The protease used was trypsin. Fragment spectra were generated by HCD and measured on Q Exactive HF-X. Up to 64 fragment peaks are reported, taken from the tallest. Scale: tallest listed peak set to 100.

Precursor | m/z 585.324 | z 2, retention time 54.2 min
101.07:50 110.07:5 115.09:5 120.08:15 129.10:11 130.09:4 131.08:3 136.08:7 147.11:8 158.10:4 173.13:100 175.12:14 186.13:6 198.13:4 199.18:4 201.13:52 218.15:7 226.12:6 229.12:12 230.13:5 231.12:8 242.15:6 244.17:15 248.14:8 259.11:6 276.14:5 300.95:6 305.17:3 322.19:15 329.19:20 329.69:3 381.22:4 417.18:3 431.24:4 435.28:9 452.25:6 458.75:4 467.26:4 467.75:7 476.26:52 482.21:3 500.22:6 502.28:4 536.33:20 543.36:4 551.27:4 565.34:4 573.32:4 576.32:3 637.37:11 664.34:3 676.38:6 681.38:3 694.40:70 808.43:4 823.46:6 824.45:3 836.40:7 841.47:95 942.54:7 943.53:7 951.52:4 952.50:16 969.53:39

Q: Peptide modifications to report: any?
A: No, none.

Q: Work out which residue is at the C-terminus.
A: Arginine (R)

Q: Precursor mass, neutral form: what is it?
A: 1168.633 Da, calculated as (m/z − 1.00728) × 2.

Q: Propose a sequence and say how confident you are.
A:
1. SLQFGTTIFR	near certain, 99%

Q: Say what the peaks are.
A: 173.13 = a2 | 841.47 = y7 | 694.40 = y6 | 476.26 = y8-H2O++ | 201.13 = b2 | 101.07 = Imm-Q | 969.53 = y8 | 329.19 = b3 | 536.33 = y4 | 952.50 = y8-NH3 | 322.19 = y2 | 120.08 = Imm-F | 175.12 = y1 | 637.37 = y5 | 435.28 = y3 | 248.14 = int. QF-CO | 242.15 = int. LQ | 676.38 = y6-H2O | 823.46 = y7-H2O | 276.14 = int. QF | 158.10 = y1-NH3 | 951.52 = y8-H2O | 576.32 = prec-H2O++ | 305.17 = y2-NH3
Probably co-isolated: DLAHNIGDLDQLAYAK (3+, m/z 586.31): 147.11 = y1 | 218.15 = y2 | 229.12 = b2 | 381.22 = y3 | 452.25 = y4 | 551.27 = b5 | 565.34 = y5 | 808.43 = y7 | 836.40 = b8